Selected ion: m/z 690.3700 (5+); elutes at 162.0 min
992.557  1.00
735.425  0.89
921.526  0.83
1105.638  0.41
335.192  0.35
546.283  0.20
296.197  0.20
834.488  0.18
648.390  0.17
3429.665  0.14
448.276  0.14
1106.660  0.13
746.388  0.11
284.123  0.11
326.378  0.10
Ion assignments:
284.123	int PAD
296.197	b3-18
335.192	y3
448.276	y4
648.390	y6
735.425	y7
746.388	b7
834.488	y8
921.526	y9
992.557	y10
1105.638	y11
First choice: VTLASHHPADFTPAVHASLDKFLASVSTVLTSK
Estimated probability: 45%
Could also be: VTLASHHPADFTPAVHASLDKFIASVSTVLTSK (confidence 45%)
The I/L forms fit the peaks equally well.
Neutral mass: 3446.814 Da

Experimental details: Digestion: trypsin. Acquisition instrument: Q Exactive Plus.